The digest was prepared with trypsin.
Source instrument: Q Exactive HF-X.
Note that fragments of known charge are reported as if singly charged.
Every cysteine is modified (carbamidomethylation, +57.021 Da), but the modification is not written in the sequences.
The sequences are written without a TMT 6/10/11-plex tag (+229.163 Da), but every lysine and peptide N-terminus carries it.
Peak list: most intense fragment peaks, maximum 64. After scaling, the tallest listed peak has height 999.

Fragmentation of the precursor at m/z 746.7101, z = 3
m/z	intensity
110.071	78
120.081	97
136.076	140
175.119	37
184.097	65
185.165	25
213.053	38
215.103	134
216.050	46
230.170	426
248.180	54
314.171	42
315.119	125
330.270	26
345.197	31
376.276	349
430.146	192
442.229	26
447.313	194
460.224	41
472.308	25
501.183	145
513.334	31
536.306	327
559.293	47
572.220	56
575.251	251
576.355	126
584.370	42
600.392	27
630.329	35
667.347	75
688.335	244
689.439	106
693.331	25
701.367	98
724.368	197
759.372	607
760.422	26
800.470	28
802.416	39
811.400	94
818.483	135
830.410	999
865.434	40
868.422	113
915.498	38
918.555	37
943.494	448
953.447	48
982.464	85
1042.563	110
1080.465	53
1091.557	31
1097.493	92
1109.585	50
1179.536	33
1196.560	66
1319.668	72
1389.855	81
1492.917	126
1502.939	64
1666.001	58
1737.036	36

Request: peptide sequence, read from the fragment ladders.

In neutral form, the 3+ precursor at m/z 746.7101 has a mass of 2237.108 Da.

With water plus a proton (19.018) as the starting point, the y ladder from the C-terminus reads:
y1 376.276: +357.258 = K(+229.16)
y2 536.306: +160.030 = C(+57.02)
y3 667.347: +131.041 = M
y4 724.368: +57.021 = G
y5 811.400: +87.032 = S
y6 868.422: +57.022 = G
y7 982.464: +114.042 = N
y8 1097.493: +115.029 = D
y9 1196.560: +99.067 = V
The whole peptide (MH+) lies 1041.56 above the last y ion, matching an unassigned stretch

b series, N-terminal residue first, counted from a proton (1.007):
b1 345.197: +344.190 = D with the terminal +229.16
b2 460.224: +115.027 = D
b3 575.251: +115.027 = D
b4 688.335: +113.084 = L/I
b5 759.372: +71.037 = A
b6 830.410: +71.038 = A
b7 943.494: +113.084 = L/I
b8 1042.563: +99.069 = V

The sequence assigned to this spectrum is DDDIAALVVDNGSGMCK, and its computed mass is 2237.107 Da. The masses do not tell L from I, so that choice is not read from the ladders.

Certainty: secure, 99%
Matched peaks: 215.103 internal VD, 230.170 whole tag, 314.171 internal VVD, 345.197 b1, 376.276 y1, 460.224 b2, 536.306 y2, 575.251 b3, 667.347 y3, 688.335 b4, 724.368 y4, 759.372 b5, 802.416 a6, 811.400 y5, 830.410 b6, 868.422 y6, 915.498 a7, 943.494 b7, 982.464 y7, 1042.563 b8, 1080.465 y8-NH3, 1097.493 y8, 1179.536 y9-NH3, 1196.560 y9